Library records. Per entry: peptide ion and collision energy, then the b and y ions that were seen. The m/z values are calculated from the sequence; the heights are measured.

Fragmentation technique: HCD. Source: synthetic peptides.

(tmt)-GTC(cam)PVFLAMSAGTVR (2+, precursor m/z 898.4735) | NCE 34
(548.270,100) <b3>
(175.119,69) <y1>
(1248.677,68) <y12>
(891.460,57) <b6>
(744.391,53) <b5>
(388.239,52) <b2>
(792.403,39) <y8>
(287.192,36) <b1>
(1004.544,32) <b7>
(1052.556,32) <y10>
(1075.581,30) <b8>
(905.487,25) <y9>
(503.294,22) <y5>
(1408.708,19) <y13>
(721.366,18) <y7>
(590.326,16) <y6>
(1206.621,12) <b9>
(274.187,10) <y2>
(432.257,10) <y4>
(1151.624,9) <y11>
(1509.755,9) <y14>
(645.323,6) <b4>
(1293.653,6) <b10>
(1364.690,5) <b11>
(375.235,4) <y3>
(1522.760,4) <b13>
(1621.828,4) <b14>

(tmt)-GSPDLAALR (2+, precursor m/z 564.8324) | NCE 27
(586.303,100) <b4>
(543.361,94) <y5>
(175.119,59) <y1>
(841.462,23) <b7>
(954.546,17) <b8>
(374.224,16) <b2>
(770.425,12) <b6>
(842.473,11) <y8>
(755.441,9) <y7>
(287.192,8) <b1>
(699.387,8) <b5>
(288.203,3) <y2>
(421.740,3) <y8²⁺>
(430.277,3) <y4>
(272.184,2) <y5²⁺>
(359.240,2) <y3>
(658.388,1) <y6>

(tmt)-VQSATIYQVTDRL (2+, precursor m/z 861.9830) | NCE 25
(288.203,100) <y2>
(329.239,81) <b1>
(796.436,58) <b12²⁺>
(829.498,51) <b6>
(1394.727,45) <y12>
(457.297,31) <b2>
(1435.763,31) <b11>
(894.468,23) <y7>
(1266.669,17) <y11>
(615.366,15) <b4>
(992.561,14) <b7>
(1120.620,14) <b8>
(544.329,13) <b3>
(1108.600,13) <y9>
(1219.688,13) <b9>
(716.414,11) <b5>
(504.278,6) <y4>
(731.405,6) <y6>

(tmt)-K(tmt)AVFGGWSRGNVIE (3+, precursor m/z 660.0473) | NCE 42
(329.736,100) <b2²⁺>
(294.218,70) <b1²⁺>
(379.270,62) <b3²⁺>
(509.826,40) <b6²⁺>
(602.866,25) <b7²⁺>
(452.805,24) <b4²⁺>
(646.382,23) <b8²⁺>
(1074.533,23) <y10>
(1221.601,23) <y11>
(587.428,19) <b1>
(148.060,18) <y1>
(481.315,17) <b5²⁺>
(809.965,17) <b11²⁺>
(261.145,13) <y2>
(658.465,11) <b2>
(1391.707,11) <y13>
(757.534,9) <b3>
(1320.670,8) <y12>
(774.410,7) <y7>
(1018.645,7) <b6>
(1017.511,5) <y9>
(687.378,3) <y6>
(960.490,3) <y8>

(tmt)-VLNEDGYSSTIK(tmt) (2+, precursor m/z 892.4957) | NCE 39
(329.239,100) <b1>
(376.276,75) <y1>
(442.323,36) <b2>
(800.435,30) <b5>
(489.360,25) <y2>
(556.366,23) <b3>
(677.440,15) <y4>
(764.472,15) <y5>
(984.556,15) <y7>
(590.407,14) <y3>
(857.457,12) <b6>
(685.408,11) <b4>
(1020.520,7) <b7>
(927.535,2) <y6>
(1099.583,2) <y8>